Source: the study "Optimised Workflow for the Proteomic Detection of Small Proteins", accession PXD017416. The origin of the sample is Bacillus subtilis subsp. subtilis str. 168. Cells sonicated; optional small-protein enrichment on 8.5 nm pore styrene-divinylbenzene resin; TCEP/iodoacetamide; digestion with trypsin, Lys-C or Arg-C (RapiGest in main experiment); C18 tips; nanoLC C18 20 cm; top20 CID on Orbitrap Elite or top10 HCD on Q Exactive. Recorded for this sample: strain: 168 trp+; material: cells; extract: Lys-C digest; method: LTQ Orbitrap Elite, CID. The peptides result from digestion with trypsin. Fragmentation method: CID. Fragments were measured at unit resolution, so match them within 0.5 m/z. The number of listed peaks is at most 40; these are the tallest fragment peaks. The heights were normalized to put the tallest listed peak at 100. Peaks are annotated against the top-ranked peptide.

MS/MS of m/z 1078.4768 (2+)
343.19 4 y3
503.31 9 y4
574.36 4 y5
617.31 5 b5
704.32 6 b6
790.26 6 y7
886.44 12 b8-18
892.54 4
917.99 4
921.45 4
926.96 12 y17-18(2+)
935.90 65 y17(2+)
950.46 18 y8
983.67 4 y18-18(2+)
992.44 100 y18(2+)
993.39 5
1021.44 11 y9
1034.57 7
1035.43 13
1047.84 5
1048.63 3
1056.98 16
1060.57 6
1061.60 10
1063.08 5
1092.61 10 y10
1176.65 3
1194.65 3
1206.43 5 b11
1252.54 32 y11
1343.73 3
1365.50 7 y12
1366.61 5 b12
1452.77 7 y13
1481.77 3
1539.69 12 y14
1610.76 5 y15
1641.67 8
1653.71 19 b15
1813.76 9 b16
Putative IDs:
1. (+43.01)-ELPYASSLC(+57.02)AAC(+57.02)SEAC(+57.02)PVK 0.85
2. something else 0.15
Intensity explained: 78%
Bond coverage: 14 of 18
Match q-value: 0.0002
Source protein: Lactate utilization protein B (lutB, O07021)
Organism: Bacillus subtilis